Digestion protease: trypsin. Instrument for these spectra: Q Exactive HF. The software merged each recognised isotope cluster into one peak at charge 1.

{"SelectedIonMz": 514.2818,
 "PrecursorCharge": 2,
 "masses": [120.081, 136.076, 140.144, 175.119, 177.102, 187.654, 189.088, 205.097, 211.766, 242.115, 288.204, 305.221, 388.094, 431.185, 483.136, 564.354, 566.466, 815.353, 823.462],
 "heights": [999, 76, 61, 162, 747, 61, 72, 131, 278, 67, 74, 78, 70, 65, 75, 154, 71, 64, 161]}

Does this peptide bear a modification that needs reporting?
No modifications to list.

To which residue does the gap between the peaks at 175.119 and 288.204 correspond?
It works out to 113.085, which fits leucine or isoleucine (L/I) (residue mass 113.084).

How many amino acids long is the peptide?
Number of residues: 9.

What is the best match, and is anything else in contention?
GFSTAYLLR (98%)

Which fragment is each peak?
175.12: y1, 288.20: y2, 564.35: y4, 823.46: y7, 205.10: b2, 177.10: a2, 189.09: internal ST, 120.08: Imm-F, 136.08: Imm-Y

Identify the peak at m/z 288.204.
What appears at m/z 288.204 is y2, namely the last 2 residues (LR), charge 1+.

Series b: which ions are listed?
b2.

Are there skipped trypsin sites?
It has none.

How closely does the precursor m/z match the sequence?
The computed m/z is 514.2822; the error is therefore -0.8 ppm.